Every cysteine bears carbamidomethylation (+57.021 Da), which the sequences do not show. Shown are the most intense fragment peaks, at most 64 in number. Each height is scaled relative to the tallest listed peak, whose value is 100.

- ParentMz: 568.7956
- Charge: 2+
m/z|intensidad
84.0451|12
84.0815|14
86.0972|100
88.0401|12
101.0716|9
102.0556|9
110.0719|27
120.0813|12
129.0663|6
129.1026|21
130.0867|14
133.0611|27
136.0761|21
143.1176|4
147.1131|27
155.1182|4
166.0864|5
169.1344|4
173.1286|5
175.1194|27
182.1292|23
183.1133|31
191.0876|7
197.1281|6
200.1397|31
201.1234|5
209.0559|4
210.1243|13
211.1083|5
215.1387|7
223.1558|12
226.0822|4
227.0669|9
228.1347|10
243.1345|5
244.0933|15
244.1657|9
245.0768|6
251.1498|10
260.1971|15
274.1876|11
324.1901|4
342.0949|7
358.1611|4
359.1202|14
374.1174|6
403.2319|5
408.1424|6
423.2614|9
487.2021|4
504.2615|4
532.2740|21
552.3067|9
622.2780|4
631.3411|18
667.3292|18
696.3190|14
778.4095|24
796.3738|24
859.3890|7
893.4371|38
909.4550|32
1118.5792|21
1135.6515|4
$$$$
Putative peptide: QVLEDEYLK
Posterior probability: 0.99
Mods: none; Molecular formula: C51H81N11O18; Explained intensity: 53%; Cleavages seen: 7 of 8; Taxon: Streptomyces rimosus; Precursor neutral mass: 1135.577 Da; Order taken from the database: Q1-V2
Peak annotations: 86.10 = imm(L/I), 909.46 = y7, 200.14 = a2, 147.11 = y1, 796.37 = y6, 129.10 = y1-H2O, 136.08 = imm(Y), 667.33 = y5, 260.20 = y2, 696.32 = b6-H2O, 130.09 = y1-NH3, 84.08 = imm(K-NH3), 210.12 = b2-H2O, 88.04 = imm(D), 84.05 = imm(E-H2O), 228.13 = b2, 101.07 = a1, 423.26 = y3, 102.06 = imm(E), 227.07 = internal-ED-H2O, 552.31 = y4, 215.14 = internal-LE-CO, 859.39 = b7-H2O, 245.08 = internal-ED, 374.12 = internal-EDE, 408.14 = internal-DEY, 243.13 = internal-LE, 211.11 = b2-NH3, 324.19 = b3-NH3, 358.16 = internal-LED, 487.20 = internal-LEDE

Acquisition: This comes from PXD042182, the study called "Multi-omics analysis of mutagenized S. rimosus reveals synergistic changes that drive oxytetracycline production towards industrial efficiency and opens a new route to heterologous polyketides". The sample was prepared from Streptomyces rimosus subsp. rimosus. Digest: trypsin. Note that the instrument was Q Exactive HF. Where isotope peaks gave a fragment's charge, it was converted to its singly charged m/z.